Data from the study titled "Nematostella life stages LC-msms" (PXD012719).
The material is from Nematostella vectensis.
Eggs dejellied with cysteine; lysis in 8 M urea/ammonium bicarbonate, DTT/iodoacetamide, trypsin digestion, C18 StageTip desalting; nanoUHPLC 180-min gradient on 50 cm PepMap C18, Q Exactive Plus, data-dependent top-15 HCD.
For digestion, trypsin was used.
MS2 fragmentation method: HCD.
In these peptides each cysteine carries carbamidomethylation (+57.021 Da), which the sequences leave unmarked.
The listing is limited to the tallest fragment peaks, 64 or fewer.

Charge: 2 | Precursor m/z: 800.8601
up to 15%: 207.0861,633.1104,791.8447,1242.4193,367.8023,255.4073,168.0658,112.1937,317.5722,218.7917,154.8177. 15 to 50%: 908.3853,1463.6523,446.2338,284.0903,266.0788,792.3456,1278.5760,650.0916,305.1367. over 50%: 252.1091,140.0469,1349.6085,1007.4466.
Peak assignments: 446.2338 y4, 908.3853 y8, 1007.4466 y9, 1278.5760 y12, 1349.6085 y13, 1463.6523 y14, 252.1091 b2, 305.1367 b3-H2O, 791.8447 p-H2O(2+), 792.3456 p-NH3(2+)
Candidate: HNAGDVVCSTNPSSR
Probability correct: 0.90
Modifications: only the fixed ones; Calculated monoisotopic mass: 1599.7060 Da; Explained intensity: 57%; Protein's organism: Nematostella vectensis; Observed mass: 1599.706 Da